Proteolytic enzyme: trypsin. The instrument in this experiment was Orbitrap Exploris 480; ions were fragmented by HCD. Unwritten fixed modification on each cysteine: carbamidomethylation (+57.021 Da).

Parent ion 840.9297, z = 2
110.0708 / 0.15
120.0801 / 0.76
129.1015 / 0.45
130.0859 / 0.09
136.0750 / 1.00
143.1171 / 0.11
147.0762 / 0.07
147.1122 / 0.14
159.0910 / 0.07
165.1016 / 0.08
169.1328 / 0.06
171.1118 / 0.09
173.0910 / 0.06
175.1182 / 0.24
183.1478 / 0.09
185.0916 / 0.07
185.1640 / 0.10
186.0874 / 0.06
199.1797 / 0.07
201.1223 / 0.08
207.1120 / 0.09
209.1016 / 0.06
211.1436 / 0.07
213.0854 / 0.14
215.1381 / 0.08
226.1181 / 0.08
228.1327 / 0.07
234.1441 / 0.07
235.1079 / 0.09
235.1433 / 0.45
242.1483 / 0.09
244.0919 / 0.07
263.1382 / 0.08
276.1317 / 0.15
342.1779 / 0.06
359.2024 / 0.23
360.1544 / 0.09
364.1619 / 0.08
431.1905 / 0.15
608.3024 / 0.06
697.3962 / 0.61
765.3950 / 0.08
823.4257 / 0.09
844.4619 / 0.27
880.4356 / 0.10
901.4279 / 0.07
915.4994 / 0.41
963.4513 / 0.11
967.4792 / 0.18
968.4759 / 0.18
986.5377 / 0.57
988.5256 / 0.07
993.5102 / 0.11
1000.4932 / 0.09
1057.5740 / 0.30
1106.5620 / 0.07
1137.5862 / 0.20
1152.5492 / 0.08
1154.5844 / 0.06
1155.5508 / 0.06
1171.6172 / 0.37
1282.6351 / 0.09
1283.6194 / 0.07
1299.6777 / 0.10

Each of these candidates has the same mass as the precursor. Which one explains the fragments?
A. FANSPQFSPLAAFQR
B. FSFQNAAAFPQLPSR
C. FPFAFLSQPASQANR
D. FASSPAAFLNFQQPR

Answer: B
b and y ion matches: 1 for A, 10 for B, 2 for C and 1 for D.

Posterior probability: 0.99
Peak identities: y1+ 175.1182, y3+ 359.2024, y6+ 697.3962, y7+ 844.4619, y8+ 915.4994, y9+ 986.5377, y10+ 1057.5740, y11+ 1171.6172, y12+ 1299.6777, b2+ 235.1079, y3-NH3+ 342.1779, y11-NH3+ 1154.5844, b3-H2O+ 364.1619, a2+ 207.1120, LP-CO internal 183.1478, PS internal 185.0916, NA internal 186.0874, LP internal 211.1436, PQ internal 226.1181, QL internal 242.1483, FQ internal 276.1317, Imm-F 120.0801